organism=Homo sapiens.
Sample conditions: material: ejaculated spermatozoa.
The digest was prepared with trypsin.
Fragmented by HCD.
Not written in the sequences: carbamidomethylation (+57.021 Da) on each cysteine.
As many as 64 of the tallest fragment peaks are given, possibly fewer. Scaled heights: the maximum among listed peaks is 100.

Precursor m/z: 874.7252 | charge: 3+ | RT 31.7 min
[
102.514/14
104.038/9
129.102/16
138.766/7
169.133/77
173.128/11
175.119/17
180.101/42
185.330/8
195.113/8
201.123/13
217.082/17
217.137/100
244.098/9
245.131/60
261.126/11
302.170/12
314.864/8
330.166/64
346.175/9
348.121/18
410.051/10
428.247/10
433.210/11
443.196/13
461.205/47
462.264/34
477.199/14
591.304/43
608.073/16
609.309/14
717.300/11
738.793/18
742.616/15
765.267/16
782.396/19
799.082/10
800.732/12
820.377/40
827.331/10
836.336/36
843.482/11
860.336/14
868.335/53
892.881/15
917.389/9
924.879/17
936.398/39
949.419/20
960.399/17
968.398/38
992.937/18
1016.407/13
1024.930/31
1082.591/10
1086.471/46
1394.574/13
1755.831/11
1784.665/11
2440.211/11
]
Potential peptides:
#1 IMTDIISIGSDNEM[Oxidation]HENDESVTR | firm, 99%
Molecular formula: C105H172N30O44S2; Error: -1.8 ppm; Matched intensity: 63%; Observed mass: 2621.154 Da; Order taken from the database: I1-M2, G9-D11, N12-M14, N17-D18, S20-T22
Assignments: {"int. IS-CO": 173.128, "y1": 175.119, "int. IS": 201.123, "int. TD": 217.082, "a2": 217.137, "b2": 245.131, "int. TDI": 330.166, "b3": 346.175, "int. MTD": 348.121, "a4": 433.210, "b4-H2O": 443.196, "b4": 461.205, "y4": 462.264, "y5": 591.304, "y12 2+": 738.793, "y7": 820.377, "y15-CH4SO 2+": 836.336, "y15 2+": 868.335, "b16-H2O 2+": 892.881, "y16 2+": 924.879, "y17-CH4SO 2+": 936.398, "y8": 949.419, "y17 2+": 968.398, "y18-CH4SO 2+": 992.937, "y18-NH3 2+": 1016.407, "y18 2+": 1024.930, "y9": 1086.471}